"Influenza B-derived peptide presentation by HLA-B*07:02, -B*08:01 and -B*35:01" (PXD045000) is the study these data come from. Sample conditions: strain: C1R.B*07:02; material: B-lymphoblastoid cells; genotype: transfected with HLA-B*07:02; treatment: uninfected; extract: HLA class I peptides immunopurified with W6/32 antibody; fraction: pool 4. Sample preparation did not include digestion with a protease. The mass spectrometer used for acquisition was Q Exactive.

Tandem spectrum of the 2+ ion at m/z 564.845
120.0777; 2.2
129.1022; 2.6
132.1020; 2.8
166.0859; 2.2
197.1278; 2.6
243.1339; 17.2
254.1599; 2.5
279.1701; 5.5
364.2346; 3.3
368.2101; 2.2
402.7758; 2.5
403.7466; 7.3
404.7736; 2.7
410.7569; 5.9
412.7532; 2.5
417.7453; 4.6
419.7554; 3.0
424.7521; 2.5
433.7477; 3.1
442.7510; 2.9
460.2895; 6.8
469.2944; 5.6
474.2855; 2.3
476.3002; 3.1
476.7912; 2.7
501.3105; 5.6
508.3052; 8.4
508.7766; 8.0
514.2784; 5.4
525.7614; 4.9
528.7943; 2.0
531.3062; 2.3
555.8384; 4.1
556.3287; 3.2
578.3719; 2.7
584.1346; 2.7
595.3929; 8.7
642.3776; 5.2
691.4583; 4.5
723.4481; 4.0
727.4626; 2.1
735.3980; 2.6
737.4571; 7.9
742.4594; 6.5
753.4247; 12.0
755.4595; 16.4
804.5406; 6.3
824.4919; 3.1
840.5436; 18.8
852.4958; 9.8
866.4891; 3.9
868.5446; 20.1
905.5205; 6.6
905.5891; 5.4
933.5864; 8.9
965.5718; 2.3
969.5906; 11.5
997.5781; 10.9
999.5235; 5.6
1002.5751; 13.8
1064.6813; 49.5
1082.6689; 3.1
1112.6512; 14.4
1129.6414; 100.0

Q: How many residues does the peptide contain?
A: 9 residues in total.

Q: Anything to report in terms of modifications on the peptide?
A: Yes - oxidation on M4.

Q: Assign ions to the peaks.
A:
ion	m/z
y1	132.1020
y2-18	243.1339
b2	254.1599
y4-18	469.2944
b4	514.2784
precursor-18^2	555.8384
precursor-17^2	556.3287
b5	642.3776
b6-64	691.4583
a6	727.4626
b6-18	737.4571
b6	755.4595
b7-64	804.5406
a7	840.5436
b7	868.5446
b8-64	933.5864
a8	969.5906
b8	997.5781

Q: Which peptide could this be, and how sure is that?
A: RPLM[Oxidation]KLLEI - 0.99
Probable co-eluting peptide: KPYFPPRIL (2+, m/z 565.84): y5 595.3929, y6 742.4594, y7 905.5205, y8 1002.5751